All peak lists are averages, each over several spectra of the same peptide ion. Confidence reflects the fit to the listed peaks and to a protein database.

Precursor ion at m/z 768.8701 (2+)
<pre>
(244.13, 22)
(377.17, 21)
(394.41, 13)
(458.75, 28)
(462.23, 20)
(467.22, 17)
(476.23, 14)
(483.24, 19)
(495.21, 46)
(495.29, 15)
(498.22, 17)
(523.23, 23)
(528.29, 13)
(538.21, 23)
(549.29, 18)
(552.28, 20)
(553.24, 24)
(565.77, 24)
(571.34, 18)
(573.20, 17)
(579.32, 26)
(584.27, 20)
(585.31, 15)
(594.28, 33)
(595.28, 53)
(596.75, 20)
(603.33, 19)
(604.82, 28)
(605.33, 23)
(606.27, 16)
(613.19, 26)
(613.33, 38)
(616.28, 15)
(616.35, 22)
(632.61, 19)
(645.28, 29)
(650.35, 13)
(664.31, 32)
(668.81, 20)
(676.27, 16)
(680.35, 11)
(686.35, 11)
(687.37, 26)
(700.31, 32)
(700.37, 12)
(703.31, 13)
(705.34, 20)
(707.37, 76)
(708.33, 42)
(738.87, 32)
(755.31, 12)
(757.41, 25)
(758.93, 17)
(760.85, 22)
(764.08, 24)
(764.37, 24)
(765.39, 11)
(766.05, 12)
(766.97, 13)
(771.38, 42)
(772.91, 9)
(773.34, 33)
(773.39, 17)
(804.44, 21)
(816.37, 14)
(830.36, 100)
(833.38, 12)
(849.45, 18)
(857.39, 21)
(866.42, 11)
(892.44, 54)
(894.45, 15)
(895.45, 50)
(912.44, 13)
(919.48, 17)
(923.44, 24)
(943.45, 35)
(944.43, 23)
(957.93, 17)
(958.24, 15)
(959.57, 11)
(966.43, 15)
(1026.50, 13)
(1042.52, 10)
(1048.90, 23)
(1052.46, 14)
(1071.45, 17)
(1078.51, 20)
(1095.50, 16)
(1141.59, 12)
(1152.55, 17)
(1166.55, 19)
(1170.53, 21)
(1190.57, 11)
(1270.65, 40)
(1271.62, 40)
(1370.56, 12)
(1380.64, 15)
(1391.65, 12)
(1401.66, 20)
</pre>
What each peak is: {"y5": 645.28, "y6 +Q": 773.34, "y7 +G": 830.36, "y8 +I": 943.45, "y9 +V": 1042.52, "y10 +V": 1141.59, "y11 +E": 1270.65, "y12++ +E": 700.31, "b4": 495.21, "b5 +V": 594.28, "b6 +I": 707.37, "b7 +G": 764.37, "b8 +Q": 892.44, "b10 +YD": 1170.53, "y6-H2O": 755.31, "b10-H2O": 1152.55, "a4": 467.22, "int. IGQY": 462.23}
Candidate: HEEVVIGQYDGYK
Match confidence: very strong, 99%
Other contenders: nothing close
Mods: none; Formula: C69H101N17O23; Calculated mass: 1535.7256 Da; Bonds covered: 9 of 12; Stretches of unproven order: Y9-D10, G11-K13

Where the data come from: Sample source (organism): Zea mays. Fragmentation technique: CID.